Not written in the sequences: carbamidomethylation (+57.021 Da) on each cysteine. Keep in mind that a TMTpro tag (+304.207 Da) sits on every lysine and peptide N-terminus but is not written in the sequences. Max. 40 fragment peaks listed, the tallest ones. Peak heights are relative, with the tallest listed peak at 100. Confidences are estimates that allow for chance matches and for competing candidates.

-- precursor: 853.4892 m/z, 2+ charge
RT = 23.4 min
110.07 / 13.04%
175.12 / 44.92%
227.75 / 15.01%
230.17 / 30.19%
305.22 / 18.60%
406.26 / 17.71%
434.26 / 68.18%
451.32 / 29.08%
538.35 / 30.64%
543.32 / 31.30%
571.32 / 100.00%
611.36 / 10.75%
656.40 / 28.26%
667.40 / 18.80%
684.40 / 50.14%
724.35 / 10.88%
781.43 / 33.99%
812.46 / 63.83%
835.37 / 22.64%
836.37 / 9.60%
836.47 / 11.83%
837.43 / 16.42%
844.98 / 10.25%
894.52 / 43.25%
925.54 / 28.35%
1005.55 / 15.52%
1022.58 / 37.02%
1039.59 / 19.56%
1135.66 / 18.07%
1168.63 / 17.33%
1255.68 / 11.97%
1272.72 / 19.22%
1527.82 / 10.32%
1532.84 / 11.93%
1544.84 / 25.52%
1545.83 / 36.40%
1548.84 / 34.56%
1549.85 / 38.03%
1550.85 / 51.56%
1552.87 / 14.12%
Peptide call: EHIQLNESK
Estimated probability: 99%
Lower-ranked matches: none in contention
Chemical formula: C62[13C]14H126N16[15N]4O23; Error: -1.0 ppm; Matched intensity: 64%; Bonds covered: 8 of 8; Protein's organism: Homo sapiens; Neutral mass: 1704.964 Da; Order taken from the database: none
Labelled peaks: 110.07 imm(H), 305.22 whole tag, 406.26 a1, 434.26 b1, 451.32 y1, 538.35 y2, 543.32 a2, 571.32 b2, 656.40 a3, 667.40 y3, 684.40 b3, 781.43 y4, 812.46 b4, 844.98 parent-17^2, 894.52 y5, 925.54 b5, 1005.55 y6-17, 1022.58 y6, 1039.59 b6, 1135.66 y7, 1168.63 b7, 1272.72 y8

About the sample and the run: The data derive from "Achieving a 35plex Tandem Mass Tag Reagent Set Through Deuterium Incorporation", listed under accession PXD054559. The sample under study is from Homo sapiens. Conditions of this sample: material: cells. The digesting enzyme was trypsin. Fragmented by HCD.